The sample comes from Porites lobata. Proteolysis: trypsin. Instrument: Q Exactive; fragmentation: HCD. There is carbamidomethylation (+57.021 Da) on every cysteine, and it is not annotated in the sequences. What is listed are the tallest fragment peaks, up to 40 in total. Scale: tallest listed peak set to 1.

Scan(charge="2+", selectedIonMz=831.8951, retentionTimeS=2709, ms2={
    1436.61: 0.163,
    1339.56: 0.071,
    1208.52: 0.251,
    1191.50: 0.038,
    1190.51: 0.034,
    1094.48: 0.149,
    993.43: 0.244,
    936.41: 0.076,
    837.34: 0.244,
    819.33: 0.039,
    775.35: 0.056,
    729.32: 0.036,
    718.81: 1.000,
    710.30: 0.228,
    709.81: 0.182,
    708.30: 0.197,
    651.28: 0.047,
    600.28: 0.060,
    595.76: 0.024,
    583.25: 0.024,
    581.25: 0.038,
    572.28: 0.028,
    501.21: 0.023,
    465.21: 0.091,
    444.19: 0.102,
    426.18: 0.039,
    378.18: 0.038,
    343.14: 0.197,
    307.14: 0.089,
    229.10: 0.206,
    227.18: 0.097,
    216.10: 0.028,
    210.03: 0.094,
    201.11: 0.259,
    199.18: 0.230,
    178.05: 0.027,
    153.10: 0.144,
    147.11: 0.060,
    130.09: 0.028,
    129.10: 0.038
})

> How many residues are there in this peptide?
16 residues in total.

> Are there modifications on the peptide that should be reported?
No modification to report.

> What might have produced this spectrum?
LLPMNTGVEGGESACK, 99%

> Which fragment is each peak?
- 129.10: y1-H2O
- 130.09: y1-NH3
- 147.11: y1
- 199.18: a2
- 201.11: PM-CO internal
- 216.10: NT internal
- 227.18: b2
- 229.10: PM internal
- 307.14: y2
- 343.14: PMN internal
- 378.18: y3
- 444.19: PMNT internal
- 465.21: y4
- 501.21: PMNTG internal
- 595.76: y12-H2O 2+
- 600.28: PMNTGV internal
- 651.28: y6
- 708.30: y7
- 709.81: y14-H2O 2+
- 710.30: y14-NH3 2+
- 718.81: y14 2+
- 775.35: y15 2+
- 819.33: y8-H2O
- 837.34: y8
- 936.41: y9
- 993.43: y10
- 1094.48: y11
- 1190.51: y12-H2O
- 1191.50: y12-NH3
- 1208.52: y12
- 1339.56: y13
- 1436.61: y14

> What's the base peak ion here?
Assignment for m/z 718.81: y14 2+, i.e. the last 14 residues (PMNTGVEGGESACK), charge 2+.

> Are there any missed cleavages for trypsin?
None.

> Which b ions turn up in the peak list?
b2.